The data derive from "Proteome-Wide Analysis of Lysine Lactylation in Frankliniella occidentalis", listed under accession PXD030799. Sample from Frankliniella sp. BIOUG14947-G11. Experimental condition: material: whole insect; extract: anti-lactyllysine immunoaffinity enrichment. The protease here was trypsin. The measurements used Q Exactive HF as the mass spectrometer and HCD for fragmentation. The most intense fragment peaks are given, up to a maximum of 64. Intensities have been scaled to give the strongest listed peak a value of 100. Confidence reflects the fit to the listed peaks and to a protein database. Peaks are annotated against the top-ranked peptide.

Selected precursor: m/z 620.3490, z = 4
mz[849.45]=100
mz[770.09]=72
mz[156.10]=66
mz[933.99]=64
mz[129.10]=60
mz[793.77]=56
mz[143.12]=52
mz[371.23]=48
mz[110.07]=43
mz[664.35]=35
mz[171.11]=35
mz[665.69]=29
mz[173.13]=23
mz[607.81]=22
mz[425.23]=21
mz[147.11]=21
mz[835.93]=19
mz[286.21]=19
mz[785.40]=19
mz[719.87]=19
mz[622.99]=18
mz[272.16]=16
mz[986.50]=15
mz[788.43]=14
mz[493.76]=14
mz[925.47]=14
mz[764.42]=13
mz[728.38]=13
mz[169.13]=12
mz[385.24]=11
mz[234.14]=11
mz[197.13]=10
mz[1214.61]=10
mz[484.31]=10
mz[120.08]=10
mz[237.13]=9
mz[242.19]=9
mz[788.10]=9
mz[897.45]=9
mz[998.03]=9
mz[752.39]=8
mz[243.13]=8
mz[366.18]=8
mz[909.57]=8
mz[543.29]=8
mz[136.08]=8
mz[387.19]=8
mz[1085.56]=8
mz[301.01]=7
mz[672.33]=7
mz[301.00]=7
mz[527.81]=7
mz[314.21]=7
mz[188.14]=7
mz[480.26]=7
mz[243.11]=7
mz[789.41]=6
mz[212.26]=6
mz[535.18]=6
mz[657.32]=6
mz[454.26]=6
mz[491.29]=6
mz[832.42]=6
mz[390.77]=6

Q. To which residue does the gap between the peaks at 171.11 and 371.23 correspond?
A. Gap 200.12: lysine (K) with lactylation, residue mass 200.12.

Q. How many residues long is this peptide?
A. 21 amino acid residues.

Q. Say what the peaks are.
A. 849.45: y7+, 770.09: y19+++, 933.99: y16++, 129.10: y1-H2O+, 793.77: y20+++, 143.12: a2+, 371.23: b3+, 110.07: H immonium, 664.35: y11++, 171.11: b2+, 665.69: y17+++, 607.81: y10++, 425.23: y7++, 147.11: y1+, 835.93: y14++, 286.21: K[+72.0211]I-CO internal, 785.40: y13++, 719.87: y12-NH3++, 622.99: y16+++, 272.16: AK[+72.0211] internal, 986.50: y8+, 493.76: y8++, 925.47: y16-NH3++, 728.38: y12++, 169.13: PV-CO internal, 385.24: AK[+72.0211]I internal, 234.14: y2+, 197.13: PV internal, 1214.61: y10+, 484.31: b4+, 237.13: VH internal, 242.19: IK internal, 998.03: y17++, 752.39: y6+, 243.13: IE internal, 366.18: EVH internal, 909.57: b8+, 543.29: y9++, 136.08: Y immonium, 1085.56: y9+, 314.21: K[+72.0211]I internal, 243.11: NQ internal, 832.42: y7-NH3+

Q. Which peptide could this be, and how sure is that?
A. VAK[+72.0211]IKPVTNQIEVHPYLNQSK
Confidence: 90%
Runners-up: none

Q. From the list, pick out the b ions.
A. b2, b3, b4 and b8.

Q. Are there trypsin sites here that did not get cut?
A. Zero missed sites.